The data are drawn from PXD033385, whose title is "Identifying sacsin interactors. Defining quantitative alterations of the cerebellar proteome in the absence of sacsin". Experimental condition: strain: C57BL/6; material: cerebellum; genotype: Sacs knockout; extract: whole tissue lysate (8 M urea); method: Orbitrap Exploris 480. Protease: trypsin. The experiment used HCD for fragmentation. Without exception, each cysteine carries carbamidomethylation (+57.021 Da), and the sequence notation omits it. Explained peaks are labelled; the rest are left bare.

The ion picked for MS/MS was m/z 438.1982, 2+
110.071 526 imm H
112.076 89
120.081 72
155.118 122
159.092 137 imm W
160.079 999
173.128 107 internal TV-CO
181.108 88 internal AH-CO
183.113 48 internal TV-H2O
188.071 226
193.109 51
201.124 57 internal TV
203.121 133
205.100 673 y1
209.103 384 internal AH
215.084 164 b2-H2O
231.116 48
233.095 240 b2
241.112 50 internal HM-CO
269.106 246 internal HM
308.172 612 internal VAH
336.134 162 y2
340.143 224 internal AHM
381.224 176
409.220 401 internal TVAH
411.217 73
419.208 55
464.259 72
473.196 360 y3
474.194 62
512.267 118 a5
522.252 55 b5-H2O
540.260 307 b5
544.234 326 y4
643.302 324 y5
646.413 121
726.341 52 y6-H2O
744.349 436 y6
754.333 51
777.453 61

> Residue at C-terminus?
Tryptophan, i.e. W.

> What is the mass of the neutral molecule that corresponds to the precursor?
That works out to 874.382 Da: (m/z − 1.00728) × 2.

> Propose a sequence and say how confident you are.
1. MTVAHMW - confident

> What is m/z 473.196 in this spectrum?
mz=473.196; ion=y3; description=the last 3 residues (HMW), charge 1+

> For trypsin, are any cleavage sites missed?
The peptide contains none.

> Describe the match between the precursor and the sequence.
We calculate m/z 438.1988, so the error is -1.3 ppm.